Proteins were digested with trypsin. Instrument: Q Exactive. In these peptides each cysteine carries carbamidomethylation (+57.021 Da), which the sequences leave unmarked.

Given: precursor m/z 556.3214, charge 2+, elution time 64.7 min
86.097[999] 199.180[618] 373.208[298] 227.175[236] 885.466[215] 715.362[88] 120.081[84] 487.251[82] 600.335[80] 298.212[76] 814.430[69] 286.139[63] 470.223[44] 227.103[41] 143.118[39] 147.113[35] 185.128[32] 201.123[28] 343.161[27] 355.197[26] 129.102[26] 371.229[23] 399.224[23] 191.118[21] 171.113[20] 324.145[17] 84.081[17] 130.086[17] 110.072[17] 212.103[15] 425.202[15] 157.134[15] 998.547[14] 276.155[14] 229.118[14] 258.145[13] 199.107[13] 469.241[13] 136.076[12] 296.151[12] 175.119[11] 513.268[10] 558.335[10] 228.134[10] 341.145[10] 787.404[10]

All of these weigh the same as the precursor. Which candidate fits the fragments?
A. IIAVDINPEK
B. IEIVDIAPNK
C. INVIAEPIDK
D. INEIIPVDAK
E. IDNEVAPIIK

The answer is IIAVDINPEK, option A. b and y ions with a match: 11 for A, 2 for B, 3 for C, 3 for D and 4 for E.

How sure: 99%
Ion assignments:
147.113 → y1
276.155 → y2
373.208 → y3
487.251 → y4
600.335 → y5
715.362 → y6
814.430 → y7
885.466 → y8
998.547 → y9
227.175 → b2
298.212 → b3
129.102 → y1-H2O
130.086 → y1-NH3
258.145 → y2-H2O
355.197 → y3-H2O
469.241 → y4-H2O
470.223 → y4-NH3
199.180 → a2
143.118 → int. AV-CO
157.134 → int. IA-CO
171.113 → int. AV
185.128 → int. IA
199.107 → int. PE-CO
201.123 → int. DI-CO
212.103 → int. NP
227.103 → int. PE
228.134 → int. IN
229.118 → int. DI
286.139 → int. AVD
341.145 → int. NPE
343.161 → int. DIN
399.224 → int. IAVD
84.081 → immonium K-NH3
86.097 → immonium L/I